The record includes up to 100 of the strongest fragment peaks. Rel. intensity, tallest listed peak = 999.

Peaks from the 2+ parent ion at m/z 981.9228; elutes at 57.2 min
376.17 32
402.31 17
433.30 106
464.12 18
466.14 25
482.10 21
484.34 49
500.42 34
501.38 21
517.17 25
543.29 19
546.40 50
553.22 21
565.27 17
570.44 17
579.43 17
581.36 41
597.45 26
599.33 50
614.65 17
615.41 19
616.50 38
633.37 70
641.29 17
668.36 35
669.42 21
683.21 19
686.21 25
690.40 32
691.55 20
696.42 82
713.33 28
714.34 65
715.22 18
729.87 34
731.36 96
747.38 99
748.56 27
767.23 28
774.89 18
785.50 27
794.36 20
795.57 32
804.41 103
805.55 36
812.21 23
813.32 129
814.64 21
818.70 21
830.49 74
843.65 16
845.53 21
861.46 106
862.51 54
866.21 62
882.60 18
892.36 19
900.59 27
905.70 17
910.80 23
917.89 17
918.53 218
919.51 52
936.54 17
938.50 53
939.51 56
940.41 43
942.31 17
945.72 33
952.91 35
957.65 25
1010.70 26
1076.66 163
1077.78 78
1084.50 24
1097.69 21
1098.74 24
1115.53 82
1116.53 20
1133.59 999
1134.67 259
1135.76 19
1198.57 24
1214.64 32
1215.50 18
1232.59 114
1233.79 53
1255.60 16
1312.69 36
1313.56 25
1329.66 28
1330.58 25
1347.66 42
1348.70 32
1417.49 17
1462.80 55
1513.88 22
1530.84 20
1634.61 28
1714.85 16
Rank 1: VDNGDDDVGTGGGGGGSLGSGGR
Confidence: 99%
Other candidates: none
Chemical formula: C74H119N27O36 | Precursor error: -0.0 ppm | Share of listed intensity explained: 70% | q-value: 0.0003 | From protein: K Homology domain-containing protein (LOC123127387, A0A3B6NPL4) | Neutral mass: 1961.831 Da
Fragment annotation:
1133.59  y15
1134.67  y15 isotope
918.53  y12
1076.66  y14
813.32  b8-NH3
1232.59  y16
433.30  y5
861.46  y11
804.41  y10
747.38  y9
731.36  b7
1115.53  y15-H2O
1077.78  y14 isotope
830.49  b8
633.37  y7
714.34  b7-NH3
1462.80  y18
862.51  y11 isotope
1233.79  y16 isotope
919.51  y12 isotope
546.40  y6
599.33  b6-NH3
484.34  b5-NH3
1347.66  y17
805.55  y10 isotope
1312.69  b16-H2O
690.40  y8
1214.64  y16-H2O
1348.70  y17 isotope
376.17  y4
1329.66  y17-H2O
713.33  b7-H2O
900.59  y12-H2O
748.56  y9 isotope
1084.50  b12-H2O
1198.57  b14-H2O
1530.84  b18
715.22  b7-NH3 isotope
1215.50  y16-H2O isotope
1255.60  b15-H2O

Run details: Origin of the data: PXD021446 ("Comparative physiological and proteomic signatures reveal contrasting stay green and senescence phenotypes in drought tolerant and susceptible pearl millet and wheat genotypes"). Species listed for the study: Triticum aestivum and [Pennisetum] glaucum subsp. monodii. Sample details: extract: total protein, SDS-PAGE pre-fractionated, in-gel tryptic digest. Proteins were subjected to digestion with trypsin. Note that the data were acquired on LTQ Orbitrap Elite with CID fragmentation. Fragment masses are of low resolution, good to about 0.5 m/z.